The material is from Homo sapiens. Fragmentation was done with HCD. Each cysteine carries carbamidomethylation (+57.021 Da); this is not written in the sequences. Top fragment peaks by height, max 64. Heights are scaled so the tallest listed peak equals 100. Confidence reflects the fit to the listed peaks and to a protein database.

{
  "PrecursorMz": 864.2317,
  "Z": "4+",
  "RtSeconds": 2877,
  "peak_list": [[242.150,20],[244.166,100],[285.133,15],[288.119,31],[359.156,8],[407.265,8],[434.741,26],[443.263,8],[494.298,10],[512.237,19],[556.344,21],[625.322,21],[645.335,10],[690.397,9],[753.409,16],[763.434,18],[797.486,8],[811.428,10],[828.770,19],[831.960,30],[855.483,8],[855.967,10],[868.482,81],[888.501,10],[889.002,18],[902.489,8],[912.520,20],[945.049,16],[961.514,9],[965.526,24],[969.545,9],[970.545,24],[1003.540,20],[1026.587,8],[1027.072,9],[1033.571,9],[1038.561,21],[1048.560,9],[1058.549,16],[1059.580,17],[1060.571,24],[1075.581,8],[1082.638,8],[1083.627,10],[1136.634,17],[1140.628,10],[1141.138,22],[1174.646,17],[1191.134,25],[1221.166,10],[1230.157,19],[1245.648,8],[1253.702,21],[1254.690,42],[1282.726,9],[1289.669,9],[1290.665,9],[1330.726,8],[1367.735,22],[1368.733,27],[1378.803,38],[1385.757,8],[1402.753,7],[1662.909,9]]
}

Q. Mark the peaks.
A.
242.150  internal LQ
244.166  y2
285.133  internal HF
434.741  y8^2+
443.263  b4
512.237  internal PGEEV
556.344  b5
625.322  internal PGEEVI
645.335  b11^2+
753.409  y7-H2O
763.434  y14^2+
797.486  b7
831.960  y15^2+
868.482  y8
888.501  y16^2+
889.002  y16^2+ isotope
912.520  b8
945.049  y17^2+
1026.587  y18^2+
1038.561  b17^2+
1058.549  b9-NH3
1075.581  b9
1136.634  b19^2+
1140.628  y20^2+
1141.138  y20^2+ isotope
1174.646  b10
1221.166  b21-NH3^2+
1289.669  b11
1290.665  b11 isotope
1378.803  y13
1385.757  y24^2+
1402.753  b12
1662.909  y15

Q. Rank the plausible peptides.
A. SLKNLQLDYVDLYLIHFPVSVKPGEEVIPK [very strong, 99%]

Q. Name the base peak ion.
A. Peak at m/z 244.166, assigned y2: the last 2 residues (PK), charge 1+.

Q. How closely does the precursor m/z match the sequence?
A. The mass error is +0.5 ppm, as the calculated m/z is 864.2313.

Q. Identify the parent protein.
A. Aldo-keto reductase family 1 member C1 (AKR1C1, Q04828), residues 102 to 131; the same sequence is also encoded elsewhere (other genes: 1).